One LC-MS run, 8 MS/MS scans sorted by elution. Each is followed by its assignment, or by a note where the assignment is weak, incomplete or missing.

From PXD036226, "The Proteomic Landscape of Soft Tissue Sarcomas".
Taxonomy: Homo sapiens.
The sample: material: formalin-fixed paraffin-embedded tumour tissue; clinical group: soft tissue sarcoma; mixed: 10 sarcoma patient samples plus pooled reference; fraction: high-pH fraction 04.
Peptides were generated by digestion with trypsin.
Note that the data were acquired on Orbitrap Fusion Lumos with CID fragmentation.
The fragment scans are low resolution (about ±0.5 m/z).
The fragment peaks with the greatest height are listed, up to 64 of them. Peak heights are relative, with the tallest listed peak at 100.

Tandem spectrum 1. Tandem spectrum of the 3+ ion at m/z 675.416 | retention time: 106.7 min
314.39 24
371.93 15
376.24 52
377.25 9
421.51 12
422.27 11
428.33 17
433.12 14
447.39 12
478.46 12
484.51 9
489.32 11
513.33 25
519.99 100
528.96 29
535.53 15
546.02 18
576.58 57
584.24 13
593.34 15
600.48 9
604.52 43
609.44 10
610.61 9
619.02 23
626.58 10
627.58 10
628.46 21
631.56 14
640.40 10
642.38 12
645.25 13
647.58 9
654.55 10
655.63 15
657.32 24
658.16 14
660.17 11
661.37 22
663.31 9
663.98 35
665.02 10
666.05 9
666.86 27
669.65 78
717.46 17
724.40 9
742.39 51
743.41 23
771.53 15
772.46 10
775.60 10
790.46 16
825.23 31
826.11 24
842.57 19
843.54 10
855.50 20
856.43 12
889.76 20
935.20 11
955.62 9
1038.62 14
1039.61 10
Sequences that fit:
- (tmt)-ISIVEALTLLNN(deam)HK(tmt) (weak)
- (tmt)-ISIVEALTLLN(deam)NHK(tmt) (weak)
These differ only in where the modification sits.
What each peak is, assuming the first:
314.39 24 ?
371.93 15 ?
376.24 52 y1
377.25 9 y1+i
421.51 12 ?
422.27 11 ?
428.33 17 ?
433.12 14 ?
447.39 12 ?
478.46 12 b7^2
484.51 9 ?
489.32 11 ?
513.33 25 y2
519.99 100 b8-H2O^2
528.96 29 b8^2
535.53 15 y7^2
546.02 18 ?
576.58 57 b9-H2O^2
584.24 13 ?
593.34 15 ?
600.48 9 ?
604.52 43 ?
609.44 10 ?
610.61 9 ?
619.02 23 ?
626.58 10 ?
627.58 10 ?
628.46 21 y3
631.56 14 ?
640.40 10 ?
642.38 12 b4 or b10^2
645.25 13 ?
647.58 9 ?
654.55 10 ?
655.63 15 ?
657.32 24 ?
658.16 14 ?
660.17 11 ?
661.37 22 ?
663.31 9 ?
663.98 35 ?
665.02 10 ?
666.05 9 ?
666.86 27 ?
669.65 78 precursor-H2O^3
717.46 17 ?
724.40 9 y4-H2O
742.39 51 y4
743.41 23 y4+i
771.53 15 b5
772.46 10 ?
775.60 10 ?
790.46 16 ?
825.23 31 b13^2
826.11 24 ?
842.57 19 b6
843.54 10 b6+i
855.50 20 y5
856.43 12 y5+i
889.76 20 ?
935.20 11 ?
955.62 9 b7
1038.62 14 b8-H2O
1039.61 10 b8-H2O+i

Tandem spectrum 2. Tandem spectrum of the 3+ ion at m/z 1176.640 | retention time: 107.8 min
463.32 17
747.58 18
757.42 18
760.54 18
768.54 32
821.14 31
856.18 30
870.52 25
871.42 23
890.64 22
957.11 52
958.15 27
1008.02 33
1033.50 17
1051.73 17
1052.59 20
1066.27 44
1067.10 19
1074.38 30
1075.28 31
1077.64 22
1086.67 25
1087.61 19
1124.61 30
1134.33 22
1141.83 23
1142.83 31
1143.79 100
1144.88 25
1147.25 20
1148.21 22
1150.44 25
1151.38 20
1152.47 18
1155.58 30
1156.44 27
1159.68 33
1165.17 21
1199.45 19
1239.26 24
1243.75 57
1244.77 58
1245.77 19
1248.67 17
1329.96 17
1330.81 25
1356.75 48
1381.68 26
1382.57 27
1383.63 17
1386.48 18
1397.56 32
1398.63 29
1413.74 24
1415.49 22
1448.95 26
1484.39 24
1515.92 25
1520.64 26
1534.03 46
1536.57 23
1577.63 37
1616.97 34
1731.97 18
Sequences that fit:
- (tmt)-EVEAVIPDHC(cam)IFASN(deam)TSALPISEIAAVSK(tmt) (weak)
What each peak is:
463.32 17 y2
747.58 18 ?
757.42 18 b5
760.54 18 ?
768.54 32 ?
821.14 31 ?
856.18 30 b13^2
870.52 25 b6
871.42 23 ?
890.64 22 b14-H2O^2
957.11 52 b15^2
958.15 27 ?
1008.02 33 ?
1033.50 17 y8
1051.73 17 ?
1052.59 20 ?
1066.27 44 y19-H2O^2
1067.10 19 ?
1074.38 30 ?
1075.28 31 y19^2
1077.64 22 b18-H2O^2
1086.67 25 b18^2
1087.61 19 ?
1124.61 30 ?
1134.33 22 ?
1141.83 23 ?
1142.83 31 b19^2
1143.79 100 ?
1144.88 25 ?
1147.25 20 ?
1148.21 22 ?
1150.44 25 ?
1151.38 20 ?
1152.47 18 ?
1155.58 30 y20^2
1156.44 27 ?
1159.68 33 ?
1165.17 21 ?
1199.45 19 ?
1239.26 24 b21-H2O^2
1243.75 57 y10
1244.77 58 ?
1245.77 19 ?
1248.67 17 ?
1329.96 17 y23^2
1330.81 25 ?
1356.75 48 y11
1381.68 26 ?
1382.57 27 ?
1383.63 17 ?
1386.48 18 y24^2
1397.56 32 ?
1398.63 29 ?
1413.74 24 ?
1415.49 22 ?
1448.95 26 ?
1484.39 24 ?
1515.92 25 ?
1520.64 26 ?
1534.03 46 ?
1536.57 23 ?
1577.63 37 ?
1616.97 34 ?
1731.97 18 ?

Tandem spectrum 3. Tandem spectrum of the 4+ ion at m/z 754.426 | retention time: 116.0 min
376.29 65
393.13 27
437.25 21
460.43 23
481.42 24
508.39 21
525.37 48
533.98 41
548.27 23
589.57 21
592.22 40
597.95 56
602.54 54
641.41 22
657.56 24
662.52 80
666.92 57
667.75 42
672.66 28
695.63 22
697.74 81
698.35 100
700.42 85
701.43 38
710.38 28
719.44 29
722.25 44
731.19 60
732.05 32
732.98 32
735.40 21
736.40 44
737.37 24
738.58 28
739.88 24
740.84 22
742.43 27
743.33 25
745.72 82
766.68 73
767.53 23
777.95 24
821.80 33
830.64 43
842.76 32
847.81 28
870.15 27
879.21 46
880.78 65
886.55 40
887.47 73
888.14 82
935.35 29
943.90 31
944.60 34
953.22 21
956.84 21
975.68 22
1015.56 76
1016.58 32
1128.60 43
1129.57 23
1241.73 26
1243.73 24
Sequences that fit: no reliable match

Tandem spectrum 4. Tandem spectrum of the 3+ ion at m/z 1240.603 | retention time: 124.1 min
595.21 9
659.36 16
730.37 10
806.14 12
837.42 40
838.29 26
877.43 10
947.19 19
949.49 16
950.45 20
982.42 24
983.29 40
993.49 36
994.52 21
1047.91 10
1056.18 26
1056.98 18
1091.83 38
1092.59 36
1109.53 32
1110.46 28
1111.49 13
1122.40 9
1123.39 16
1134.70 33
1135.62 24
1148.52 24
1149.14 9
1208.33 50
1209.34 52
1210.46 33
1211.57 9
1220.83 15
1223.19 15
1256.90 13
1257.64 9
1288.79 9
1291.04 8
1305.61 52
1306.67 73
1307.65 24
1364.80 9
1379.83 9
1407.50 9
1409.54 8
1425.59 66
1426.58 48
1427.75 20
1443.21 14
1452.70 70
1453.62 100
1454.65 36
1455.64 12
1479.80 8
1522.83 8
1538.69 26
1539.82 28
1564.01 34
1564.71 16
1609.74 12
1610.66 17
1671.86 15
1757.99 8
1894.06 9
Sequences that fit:
- (tmt)-C(cam)YGPLEC(cam)PVFPTELAFALDTSEGVNQDTFGR (strong)
What each peak is:
595.21 9 y5
659.36 16 ?
730.37 10 ?
806.14 12 ?
837.42 40 y7
838.29 26 y7+i
877.43 10 ?
947.19 19 b14^2
949.49 16 b6
950.45 20 ?
982.42 24 b15^2
983.29 40 ?
993.49 36 y9
994.52 21 y9+i
1047.91 10 ?
1056.18 26 b16^2
1056.98 18 ?
1091.83 38 b17^2
1092.59 36 ?
1109.53 32 b7
1110.46 28 b7+i
1111.49 13 ?
1122.40 9 y10
1123.39 16 ?
1134.70 33 y21^2
1135.62 24 ?
1148.52 24 b18^2
1149.14 9 ?
1208.33 50 y22^2
1209.34 52 ?
1210.46 33 ?
1211.57 9 ?
1220.83 15 ?
1223.19 15 ?
1256.90 13 ?
1257.64 9 y23^2
1288.79 9 ?
1291.04 8 ?
1305.61 52 b9
1306.67 73 ?
1307.65 24 ?
1364.80 9 ?
1379.83 9 ?
1407.50 9 ?
1409.54 8 ?
1425.59 66 y13
1426.58 48 y13+i
1427.75 20 ?
1443.21 14 ?
1452.70 70 b10
1453.62 100 ?
1454.65 36 ?
1455.64 12 ?
1479.80 8 ?
1522.83 8 ?
1538.69 26 y14
1539.82 28 y14+i
1564.01 34 ?
1564.71 16 ?
1609.74 12 y15
1610.66 17 ?
1671.86 15 ?
1757.99 8 ?
1894.06 9 ?

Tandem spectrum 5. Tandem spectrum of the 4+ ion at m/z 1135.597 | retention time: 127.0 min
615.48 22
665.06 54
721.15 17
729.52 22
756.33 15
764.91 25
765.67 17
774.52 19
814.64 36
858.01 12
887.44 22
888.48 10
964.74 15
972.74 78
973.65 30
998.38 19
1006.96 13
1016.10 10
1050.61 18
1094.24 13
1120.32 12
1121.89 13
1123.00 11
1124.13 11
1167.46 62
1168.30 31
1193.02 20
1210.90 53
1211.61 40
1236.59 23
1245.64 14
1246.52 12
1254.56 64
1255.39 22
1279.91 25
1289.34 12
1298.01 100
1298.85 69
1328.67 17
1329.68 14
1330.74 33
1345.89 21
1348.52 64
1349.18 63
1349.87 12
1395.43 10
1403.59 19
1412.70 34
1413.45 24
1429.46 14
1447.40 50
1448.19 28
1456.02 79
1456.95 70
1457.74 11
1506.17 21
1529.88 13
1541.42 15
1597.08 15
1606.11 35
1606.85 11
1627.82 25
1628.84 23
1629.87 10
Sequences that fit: unknown

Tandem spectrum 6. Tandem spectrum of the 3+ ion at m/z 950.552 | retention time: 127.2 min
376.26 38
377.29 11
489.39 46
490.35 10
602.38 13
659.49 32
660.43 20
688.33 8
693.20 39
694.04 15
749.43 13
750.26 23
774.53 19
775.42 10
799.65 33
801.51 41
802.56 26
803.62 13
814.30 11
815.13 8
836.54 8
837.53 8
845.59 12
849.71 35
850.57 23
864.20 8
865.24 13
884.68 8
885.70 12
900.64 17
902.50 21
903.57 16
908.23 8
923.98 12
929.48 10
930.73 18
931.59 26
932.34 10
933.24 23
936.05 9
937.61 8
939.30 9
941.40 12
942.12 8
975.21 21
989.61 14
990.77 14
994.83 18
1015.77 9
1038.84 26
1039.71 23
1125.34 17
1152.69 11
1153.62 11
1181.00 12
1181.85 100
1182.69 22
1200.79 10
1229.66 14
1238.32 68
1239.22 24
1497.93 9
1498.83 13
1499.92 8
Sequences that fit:
- (tmt)-IITMLPTSINAIEAYSGAN(deam)GILK(tmt) (strong)
What each peak is:
376.26 38 y1
377.29 11 y1+i
489.39 46 y2
490.35 10 y2+i
602.38 13 y3
659.49 32 y4
660.43 20 ?
688.33 8 b4
693.20 39 b11^2
694.04 15 ?
749.43 13 b12^2
750.26 23 ?
774.53 19 y5
775.42 10 y5+i
799.65 33 ?
801.51 41 b5
802.56 26 b5+i
803.62 13 ?
814.30 11 b13^2
815.13 8 ?
836.54 8 ?
837.53 8 ?
845.59 12 y6
849.71 35 b14^2
850.57 23 ?
864.20 8 ?
865.24 13 ?
884.68 8 y7-H2O
885.70 12 ?
900.64 17 ?
902.50 21 y7
903.57 16 ?
908.23 8 ?
923.98 12 ?
929.48 10 ?
930.73 18 ?
931.59 26 ?
932.34 10 ?
933.24 23 ?
936.05 9 ?
937.61 8 ?
939.30 9 ?
941.40 12 ?
942.12 8 ?
975.21 21 ?
989.61 14 y8
990.77 14 ?
994.83 18 ?
1015.77 9 ?
1038.84 26 b18^2
1039.71 23 ?
1125.34 17 ?
1152.69 11 y9
1153.62 11 ?
1181.00 12 b21^2
1181.85 100 ?
1182.69 22 ?
1200.79 10 ?
1229.66 14 ?
1238.32 68 ?
1239.22 24 ?
1497.93 9 b12
1498.83 13 ?
1499.92 8 ?

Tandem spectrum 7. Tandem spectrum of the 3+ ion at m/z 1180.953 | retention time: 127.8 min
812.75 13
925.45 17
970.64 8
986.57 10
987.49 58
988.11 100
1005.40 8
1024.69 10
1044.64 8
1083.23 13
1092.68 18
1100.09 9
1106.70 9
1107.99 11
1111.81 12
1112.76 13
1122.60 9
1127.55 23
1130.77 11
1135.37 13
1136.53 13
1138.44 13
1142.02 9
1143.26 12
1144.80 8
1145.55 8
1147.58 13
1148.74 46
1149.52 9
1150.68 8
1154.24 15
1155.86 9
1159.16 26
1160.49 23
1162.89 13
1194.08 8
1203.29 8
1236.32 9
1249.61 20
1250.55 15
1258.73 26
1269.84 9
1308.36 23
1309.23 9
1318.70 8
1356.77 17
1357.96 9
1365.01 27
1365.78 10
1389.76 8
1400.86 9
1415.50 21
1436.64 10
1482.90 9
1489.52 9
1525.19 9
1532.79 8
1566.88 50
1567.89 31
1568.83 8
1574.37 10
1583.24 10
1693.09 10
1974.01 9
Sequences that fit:
- (tmt)-ERWENPLMGWASTADPLSNMVLTFSTK(tmt) with an M+1 precursor (strong)
What each peak is:
812.75 13 ?
925.45 17 y6
970.64 8 ?
986.57 10 ?
987.49 58 b15^2
988.11 100 ?
1005.40 8 ?
1024.69 10 y7
1044.64 8 ?
1083.23 13 ?
1092.68 18 b17^2
1100.09 9 ?
1106.70 9 ?
1107.99 11 ?
1111.81 12 ?
1112.76 13 ?
1122.60 9 ?
1127.55 23 ?
1130.77 11 ?
1135.37 13 ?
1136.53 13 b7-H2O or b18^2
1138.44 13 ?
1142.02 9 ?
1143.26 12 ?
1144.80 8 ?
1145.55 8 ?
1147.58 13 ?
1148.74 46 ?
1149.52 9 ?
1150.68 8 ?
1154.24 15 ?
1155.86 9 y8
1159.16 26 ?
1160.49 23 ?
1162.89 13 ?
1194.08 8 y20^2
1203.29 8 ?
1236.32 9 ?
1249.61 20 ?
1250.55 15 ?
1258.73 26 b20^2
1269.84 9 y9
1308.36 23 b21^2
1309.23 9 ?
1318.70 8 ?
1356.77 17 y10
1357.96 9 y10+i
1365.01 27 b22^2
1365.78 10 ?
1389.76 8 ?
1400.86 9 ?
1415.50 21 b23^2
1436.64 10 ?
1482.90 9 ?
1489.52 9 ?
1525.19 9 ?
1532.79 8 ?
1566.88 50 y12
1567.89 31 y12+i
1568.83 8 ?
1574.37 10 ?
1583.24 10 ?
1693.09 10 ?
1974.01 9 b15

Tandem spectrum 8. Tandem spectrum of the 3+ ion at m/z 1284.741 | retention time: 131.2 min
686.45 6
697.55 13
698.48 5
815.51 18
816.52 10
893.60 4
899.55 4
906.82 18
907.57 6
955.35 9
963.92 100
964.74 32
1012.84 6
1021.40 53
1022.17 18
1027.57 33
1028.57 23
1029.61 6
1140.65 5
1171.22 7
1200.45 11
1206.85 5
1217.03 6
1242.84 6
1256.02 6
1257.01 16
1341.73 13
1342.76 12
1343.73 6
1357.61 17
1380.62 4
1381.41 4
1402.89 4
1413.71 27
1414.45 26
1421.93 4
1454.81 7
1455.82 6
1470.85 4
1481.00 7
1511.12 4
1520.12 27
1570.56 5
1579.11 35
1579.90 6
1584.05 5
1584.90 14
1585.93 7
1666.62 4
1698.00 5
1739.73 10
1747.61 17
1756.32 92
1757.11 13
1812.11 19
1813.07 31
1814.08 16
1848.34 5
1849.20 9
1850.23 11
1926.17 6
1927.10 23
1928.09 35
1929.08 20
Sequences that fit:
- (tmt)-LPSGLPVSLLTLYLDNNK(tmt)ISN(deam)IPDEYFK(tmt) (very weak)
- (tmt)-LPSGLPVSLLTLYLDNN(deam)K(tmt)ISNIPDEYFK(tmt) (very weak)
- (tmt)-LPSGLPVSLLTLYLDN(deam)NK(tmt)ISNIPDEYFK(tmt) (very weak)
These differ only in where the modification sits.
What each peak is, assuming the first:
686.45 6 y3
697.55 13 b5
698.48 5 b5+i
815.51 18 y4
816.52 10 y4+i
893.60 4 b7
899.55 4 ?
906.82 18 b15^2
907.57 6 ?
955.35 9 ?
963.92 100 b16^2
964.74 32 ?
1012.84 6 ?
1021.40 53 ?
1022.17 18 ?
1027.57 33 y6
1028.57 23 y6+i
1029.61 6 ?
1140.65 5 y7
1171.22 7 ?
1200.45 11 ?
1206.85 5 b10
1217.03 6 ?
1242.84 6 ?
1256.02 6 b19^2
1257.01 16 ?
1341.73 13 ?
1342.76 12 y9
1343.73 6 y9+i
1357.61 17 ?
1380.62 4 ?
1381.41 4 ?
1402.89 4 b12-H2O
1413.71 27 b22^2
1414.45 26 ?
1421.93 4 ?
1454.81 7 ?
1455.82 6 ?
1470.85 4 ?
1481.00 7 ?
1511.12 4 ?
1520.12 27 ?
1570.56 5 ?
1579.11 35 ?
1579.90 6 ?
1584.05 5 b13
1584.90 14 ?
1585.93 7 ?
1666.62 4 ?
1698.00 5 y26-H2O^2
1739.73 10 ?
1747.61 17 ?
1756.32 92 ?
1757.11 13 ?
1812.11 19 b15
1813.07 31 y11
1814.08 16 y11+i
1848.34 5 ?
1849.20 9 ?
1850.23 11 ?
1926.17 6 b16
1927.10 23 y12
1928.09 35 ?
1929.08 20 ?